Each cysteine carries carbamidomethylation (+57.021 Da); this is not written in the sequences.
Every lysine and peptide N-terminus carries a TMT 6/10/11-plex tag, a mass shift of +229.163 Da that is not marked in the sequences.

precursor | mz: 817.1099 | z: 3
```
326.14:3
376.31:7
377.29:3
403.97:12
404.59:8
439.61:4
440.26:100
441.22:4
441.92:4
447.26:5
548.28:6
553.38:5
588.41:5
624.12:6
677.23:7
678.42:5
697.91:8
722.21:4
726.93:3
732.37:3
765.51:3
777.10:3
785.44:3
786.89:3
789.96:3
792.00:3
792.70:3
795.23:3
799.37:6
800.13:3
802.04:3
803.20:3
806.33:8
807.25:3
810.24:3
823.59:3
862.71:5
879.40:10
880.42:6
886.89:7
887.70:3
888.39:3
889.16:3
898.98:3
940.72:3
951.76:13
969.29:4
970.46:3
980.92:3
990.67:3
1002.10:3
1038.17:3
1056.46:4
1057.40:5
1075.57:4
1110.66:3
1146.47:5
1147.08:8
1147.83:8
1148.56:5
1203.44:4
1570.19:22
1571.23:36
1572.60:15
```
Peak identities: 376.31 [y1 +K], 447.26 [y2 +A], 548.28 [y3 +T], 677.23 [y4 +E], 806.33 [y5 +E], 403.97 [y5++], 969.29 [y6 +Y], 1056.46 [y7 +S], 1203.44 [y8 +F], 879.40 [b6], 440.26 [b6++], 588.41 [b9++ +PQA], 886.89 [b14++], 951.76 [b15++ +E], 1002.10 [b16++ +T], 807.25 [y5 M+1], 880.42 [b6 M+1], 970.46 [y6 M+1]
Top candidate: ALRPPDPQAAFSYEETAK (secure, 99%)
Modifications: only the fixed ones
Chemical formula: C105[13C]8H175N25[15N]2O33
Calculated mass: 2448.3055 Da
Precursor error: +1.0 ppm
Share of listed intensity explained: 45%
Backbone bonds with an ion: 10 of 17
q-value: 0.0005
Protein match: Plexin-B1 (Plxnb1, Q8CJH3)
Residues the ladder does not order: A1-D6, P7-A9

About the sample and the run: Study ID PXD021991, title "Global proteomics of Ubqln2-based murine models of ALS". The study covers Homo sapiens and Mus musculus. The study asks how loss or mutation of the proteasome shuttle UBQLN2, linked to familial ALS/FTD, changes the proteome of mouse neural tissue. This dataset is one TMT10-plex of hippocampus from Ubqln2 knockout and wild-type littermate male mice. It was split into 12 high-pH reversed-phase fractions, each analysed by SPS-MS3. The sample: material: hippocampus; tmt channels: Ubqln2 knockout and wild type littermates mixed; method: TMT10-plex SPS-MS3, Orbitrap Fusion; fraction: 6. The protein sample was treated with trypsin for digestion. The peptide ions were fragmented by CID. Fragments were measured at unit resolution, so match them within 0.5 m/z.